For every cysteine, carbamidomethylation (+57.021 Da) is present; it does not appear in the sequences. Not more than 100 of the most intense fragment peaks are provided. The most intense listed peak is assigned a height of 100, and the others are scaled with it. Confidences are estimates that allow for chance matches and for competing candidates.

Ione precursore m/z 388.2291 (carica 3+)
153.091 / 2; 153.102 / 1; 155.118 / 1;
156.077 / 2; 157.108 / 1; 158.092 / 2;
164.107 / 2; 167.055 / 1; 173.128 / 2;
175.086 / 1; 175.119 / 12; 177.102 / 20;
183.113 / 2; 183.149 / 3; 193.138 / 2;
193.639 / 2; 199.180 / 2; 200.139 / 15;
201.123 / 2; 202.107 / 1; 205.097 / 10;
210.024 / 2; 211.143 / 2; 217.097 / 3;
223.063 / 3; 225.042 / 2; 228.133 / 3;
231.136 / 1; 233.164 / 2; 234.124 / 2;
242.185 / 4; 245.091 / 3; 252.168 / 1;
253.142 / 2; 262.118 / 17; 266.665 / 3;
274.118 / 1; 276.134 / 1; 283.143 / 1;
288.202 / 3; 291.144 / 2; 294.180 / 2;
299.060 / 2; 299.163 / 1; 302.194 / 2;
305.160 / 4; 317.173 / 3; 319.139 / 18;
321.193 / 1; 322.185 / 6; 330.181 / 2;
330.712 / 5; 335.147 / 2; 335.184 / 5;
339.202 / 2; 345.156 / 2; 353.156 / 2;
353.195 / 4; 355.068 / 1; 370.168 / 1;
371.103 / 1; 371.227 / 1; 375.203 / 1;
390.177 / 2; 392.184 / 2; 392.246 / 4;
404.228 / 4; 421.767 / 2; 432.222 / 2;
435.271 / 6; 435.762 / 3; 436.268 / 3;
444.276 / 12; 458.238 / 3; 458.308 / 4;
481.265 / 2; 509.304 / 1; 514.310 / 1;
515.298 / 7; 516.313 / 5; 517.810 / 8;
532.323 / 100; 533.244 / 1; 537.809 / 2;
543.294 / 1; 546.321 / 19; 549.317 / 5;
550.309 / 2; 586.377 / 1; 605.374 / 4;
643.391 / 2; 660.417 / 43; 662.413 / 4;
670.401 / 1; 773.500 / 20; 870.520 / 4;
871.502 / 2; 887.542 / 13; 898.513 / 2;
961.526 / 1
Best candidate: AGFNIKPLFR 99%
Calculated mass: 1161.6659 Da | Matched intensity: 74% | Cleavages seen: 9 of 9 | Residues the ladder does not order: none
Identified fragments: 175.119: y(1) | 322.185: y(2) | 435.271: y(3) | 532.323: y(4) | 266.665: y(4) 2+ | 660.417: y(5) | 330.712: y(5) 2+ | 773.500: y(6) | 887.542: y(7) | 444.276: y(7) 2+ | 517.810: y(8) 2+ | 546.321: y(9) 2+ | 276.134: b(3) | 390.177: b(4) | 157.108: y(1)-H2O | 158.092: y(1)-NH3 | 305.160: y(2)-NH3 | 514.310: y(4)-H2O | 515.298: y(4)-NH3 | 643.391: y(5)-NH3 | 870.520: y(7)-NH3 | 435.762: y(7)-NH3 2+ | 537.809: y(9)-NH3 2+ | 177.102: int(GF-CO) | 183.149: int(PL-CO) | 200.139: int(NI-CO) | 205.097: int(GF) | 211.143: int(PL) | 228.133: int(NI) | 234.124: int(FN-CO) | 242.185: int(IK) | 262.118: int(FN) | 319.139: int(GFN) | 375.203: int(FNI) | 432.222: int(GFNI) | 436.268: y(7)-NH3 2+ M+1

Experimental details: The sample was obtained from Nicotiana benthamiana. Conditions of this sample: material: leaf; treatment: biotin labelling; extract: streptavidin enrichment of biotinylated proteins. The protein sample was treated with trypsin for digestion. Mass spectrometer: Q Exactive. Fragmentation method: HCD.